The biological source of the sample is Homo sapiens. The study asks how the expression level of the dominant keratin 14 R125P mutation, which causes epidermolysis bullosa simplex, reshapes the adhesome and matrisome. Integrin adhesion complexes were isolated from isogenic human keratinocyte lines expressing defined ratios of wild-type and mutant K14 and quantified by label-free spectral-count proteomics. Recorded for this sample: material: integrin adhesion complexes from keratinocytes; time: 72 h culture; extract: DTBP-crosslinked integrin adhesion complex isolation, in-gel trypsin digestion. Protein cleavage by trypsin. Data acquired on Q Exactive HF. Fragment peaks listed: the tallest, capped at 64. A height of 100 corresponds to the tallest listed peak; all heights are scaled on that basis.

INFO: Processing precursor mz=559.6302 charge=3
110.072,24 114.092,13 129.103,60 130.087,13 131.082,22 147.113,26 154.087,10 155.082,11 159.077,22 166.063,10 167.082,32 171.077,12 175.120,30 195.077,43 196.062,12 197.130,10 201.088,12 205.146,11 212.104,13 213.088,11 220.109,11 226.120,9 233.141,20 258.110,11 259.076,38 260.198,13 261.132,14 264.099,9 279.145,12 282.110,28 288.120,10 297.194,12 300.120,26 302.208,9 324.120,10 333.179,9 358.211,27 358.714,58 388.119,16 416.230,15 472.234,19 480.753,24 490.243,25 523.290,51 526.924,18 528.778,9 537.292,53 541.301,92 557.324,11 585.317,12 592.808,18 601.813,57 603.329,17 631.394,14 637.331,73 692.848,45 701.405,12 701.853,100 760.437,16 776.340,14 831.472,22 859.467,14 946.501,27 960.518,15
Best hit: [Acetyl]-VHGPGIQSGTTNKPNK
Probability: 0.85
Could also be: other 0.15
Mods: acetylation on the N-terminus
Formula: C71H117N23O24
Error: +2.7 ppm
Intensity explained: 23%
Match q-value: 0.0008
Species: Homo sapiens
Precursor neutral mass: 1675.869 Da
Residues whose order the peaks leave open: V1-H2, G3-G5, G9-T10, T11-K13
Peak labels: H immonium (110.072), a1 (114.092), y1-H2O (129.103), y1-NH3 (130.087), y2 2+ (131.082), y1 (147.113), b2-H2O (261.132), b2 (279.145), y3 (358.211), b5-H2O (472.234), b5 (490.243), y10-H2O 2+ (528.778), b6-H2O (585.317), b6 (603.329), y6 (701.405), y8 (859.467), y9 (946.501)